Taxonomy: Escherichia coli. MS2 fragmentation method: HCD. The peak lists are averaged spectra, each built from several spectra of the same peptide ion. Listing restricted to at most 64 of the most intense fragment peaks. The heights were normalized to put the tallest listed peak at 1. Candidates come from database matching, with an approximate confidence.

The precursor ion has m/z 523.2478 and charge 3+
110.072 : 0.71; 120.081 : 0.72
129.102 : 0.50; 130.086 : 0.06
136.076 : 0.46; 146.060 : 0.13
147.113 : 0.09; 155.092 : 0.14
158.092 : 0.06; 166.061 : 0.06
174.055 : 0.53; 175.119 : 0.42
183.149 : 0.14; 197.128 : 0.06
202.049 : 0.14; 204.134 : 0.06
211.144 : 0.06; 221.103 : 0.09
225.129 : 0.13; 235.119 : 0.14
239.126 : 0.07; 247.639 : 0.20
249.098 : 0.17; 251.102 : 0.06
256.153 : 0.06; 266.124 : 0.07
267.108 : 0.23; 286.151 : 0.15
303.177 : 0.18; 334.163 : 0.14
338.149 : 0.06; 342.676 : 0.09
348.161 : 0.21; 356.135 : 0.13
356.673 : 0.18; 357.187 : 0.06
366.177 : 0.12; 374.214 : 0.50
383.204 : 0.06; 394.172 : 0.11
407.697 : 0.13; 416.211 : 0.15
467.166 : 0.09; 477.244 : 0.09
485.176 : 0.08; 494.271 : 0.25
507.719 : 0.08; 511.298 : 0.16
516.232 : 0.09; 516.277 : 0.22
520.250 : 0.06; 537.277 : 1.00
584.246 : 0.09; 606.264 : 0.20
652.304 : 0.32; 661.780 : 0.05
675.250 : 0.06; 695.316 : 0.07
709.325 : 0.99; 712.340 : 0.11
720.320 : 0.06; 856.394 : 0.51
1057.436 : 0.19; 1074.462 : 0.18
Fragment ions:
imm H 110.07
imm F 120.08
imm Y 136.08
y(1)-NH3 158.09
y(1) 175.12
b(2)-NH3 211.14
b(4)-NH3++ 239.13
b(4)++ 247.64
EH-H2O internal 249.10
EH internal 267.11
y(2)-NH3 286.15
y(2) 303.18
b(5)-NH3++ 348.16
HW[Dioxidation] internal 356.14
b(5)++ 356.67
y(3)-NH3 357.19
VEH internal 366.18
y(3) 374.21
EHW[Dioxidation]-H2O internal 467.17
b(4)-NH3 477.24
EHW[Dioxidation] internal 485.18
b(4) 494.27
b(8)-NH3++ 507.72
b(8)++ 516.23
y(4)-NH3 520.25
y(4) 537.28
VEHW[Dioxidation] internal 584.25
y(9)++ 606.26
y(5) 652.30
y(10)-H2O++ 661.78
b(5)-NH3 695.32
y(6) 709.33
b(5) 712.34
y(11)++ 720.32
y(7) 856.39
y(8)-NH3 1057.44
y(8) 1074.46
Leading candidate: KVEHW[Dioxidation]FGDYAQR
Certainty: confident
Alternatives: none found
Modifications: dioxidation on W5
Calculated monoisotopic mass: 1566.7215 Da
Bond coverage: 10 of 11
From protein: T-protein (tyrA, P07023)
Location: 345-356